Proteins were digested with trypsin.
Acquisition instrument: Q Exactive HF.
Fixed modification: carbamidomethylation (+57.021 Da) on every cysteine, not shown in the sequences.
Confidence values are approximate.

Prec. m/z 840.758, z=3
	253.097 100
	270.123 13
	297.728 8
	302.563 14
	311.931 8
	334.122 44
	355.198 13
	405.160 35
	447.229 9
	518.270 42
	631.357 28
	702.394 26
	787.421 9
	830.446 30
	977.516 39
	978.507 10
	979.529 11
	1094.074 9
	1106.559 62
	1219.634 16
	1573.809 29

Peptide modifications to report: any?
Yes, namely oxidation on M2.

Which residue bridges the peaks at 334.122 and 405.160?
Difference 71.038, in line with alanine (A) (residue mass 71.037).

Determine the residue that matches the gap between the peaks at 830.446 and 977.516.
They sit 147.070 apart, and that matches phenylalanine (F) (residue mass 147.068).

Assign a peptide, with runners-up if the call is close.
{"WM[Oxidation]AASLGVDPEKIEFQAIASANR": "98%"}

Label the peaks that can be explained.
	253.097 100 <unassigned>
	270.123 13 <b2-CH4SO>
	297.728 8 <unassigned>
	302.563 14 <unassigned>
	311.931 8 <unassigned>
	334.122 44 <b2>
	355.198 13 <internal PEK>
	405.160 35 <b3>
	447.229 9 <y4>
	518.270 42 <y5>
	631.357 28 <y6>
	702.394 26 <y7>
	787.421 9 <y14++>
	830.446 30 <y8>
	977.516 39 <y9>
	978.507 10 <unassigned>
	979.529 11 <y18++>
	1094.074 9 <y21++>
	1106.559 62 <y10>
	1219.634 16 <y11>
	1573.809 29 <y14>

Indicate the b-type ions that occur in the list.
b2 and b3.

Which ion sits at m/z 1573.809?
mz=1573.809; ion=y14; description=the last 14 residues (PEKIEFQAIASANR), charge 1+

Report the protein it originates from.
Glutamate ABC transporter substrate-binding protein (NMQ05_06635, A0ACD4BA15, Microbacterium maritypicum), residues 102 to 124; number of other genes with the same peptide: 1.